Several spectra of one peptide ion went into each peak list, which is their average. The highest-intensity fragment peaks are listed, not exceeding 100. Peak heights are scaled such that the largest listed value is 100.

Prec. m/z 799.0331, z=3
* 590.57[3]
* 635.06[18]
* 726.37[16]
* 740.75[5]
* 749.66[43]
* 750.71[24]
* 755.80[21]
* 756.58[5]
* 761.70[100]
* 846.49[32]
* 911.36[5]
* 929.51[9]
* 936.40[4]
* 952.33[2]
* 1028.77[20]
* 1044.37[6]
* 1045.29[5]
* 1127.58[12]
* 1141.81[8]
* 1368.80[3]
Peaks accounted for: 846.49 (y_7); 635.06 (y_10^2 +LKT[Phospho]); 1028.77 (y_17^2); 1141.81 (y_19^2 +PE); 761.70 (y_19^3); 1127.58 (b_10); 1368.80 (b_12 +LK); 929.51 (y_8-H3PO4); 936.40 (y_16-H3PO4^2); 1044.37 (y_18-H3PO4^2); 726.37 (b_13-H3PO4^2); 749.66 (y_12^2 or y_6); 755.80 (y_19-H2O^3 or y_19-NH3^3)
Putative IDs:
1. LPESENLDNDLKT[Phospho]PC[Carbamidomethyl]ISNQK | 0.60
2. LPES[Phospho]ENLDNDLKTPC[Carbamidomethyl]ISNQK | 0.25
3. LPESENLDNDLKTPC[Carbamidomethyl]IS[Phospho]NQK | 0.05
The site of the modification is ambiguous.

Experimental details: Species: Plasmodium falciparum. The fragmentation method was CID. Fragment masses are of low resolution, good to about 0.5 m/z.